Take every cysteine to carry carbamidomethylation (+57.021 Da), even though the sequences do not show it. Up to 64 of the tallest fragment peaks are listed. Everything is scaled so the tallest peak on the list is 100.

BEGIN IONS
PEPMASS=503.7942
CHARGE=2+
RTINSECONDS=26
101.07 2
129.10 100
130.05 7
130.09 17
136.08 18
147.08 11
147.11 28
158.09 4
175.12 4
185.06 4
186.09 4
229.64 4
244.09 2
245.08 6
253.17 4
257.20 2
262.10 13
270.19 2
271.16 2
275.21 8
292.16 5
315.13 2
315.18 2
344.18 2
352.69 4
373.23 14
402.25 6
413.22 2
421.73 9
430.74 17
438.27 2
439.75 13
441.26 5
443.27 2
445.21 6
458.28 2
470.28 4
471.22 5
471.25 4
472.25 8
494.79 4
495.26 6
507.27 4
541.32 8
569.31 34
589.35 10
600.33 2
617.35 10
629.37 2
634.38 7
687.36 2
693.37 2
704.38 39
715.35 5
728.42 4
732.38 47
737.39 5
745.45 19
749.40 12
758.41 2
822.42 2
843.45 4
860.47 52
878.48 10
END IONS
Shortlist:
* LRGNQYKK [secure, 98%]
PTMs: none | Bonds covered: 5 of 7 | From protein: Matrix-remodeling-associated protein 7 (MXRA7, P84157) | Location: 148-155 | Organism: Homo sapiens | Measured neutral mass: 1005.574 Da
Ion assignments: 147.11 is y1 | 275.21 is y2 | 438.27 is y3 | 737.39 is y6 | 270.19 is b2 | 441.26 is b4 | 569.31 is b5 | 732.38 is b6 | 860.47 is b7 | 430.74 is b7++ | 129.10 is y1-H2O | 130.09 is y1-NH3 | 257.20 is y2-H2O | 253.17 is b2-NH3 | 715.35 is b6-NH3 | 843.45 is b7-NH3 | 421.73 is b7-H2O++ | 541.32 is a5 | 704.38 is a6 | 494.79 is precursor-H2O++ | 292.16 is internal YK | 101.07 is imm. Q | 136.08 is imm. Y

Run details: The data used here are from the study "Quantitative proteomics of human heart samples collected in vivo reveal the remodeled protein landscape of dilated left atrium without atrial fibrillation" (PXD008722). Sampled organism(s): Homo sapiens. Conditions of this sample: material: right atrium biopsy; clinical group: mitral valve regurgitation; fraction: 10. The peptides result from digestion with trypsin. Instrument: Q Exactive (fragmentation by HCD).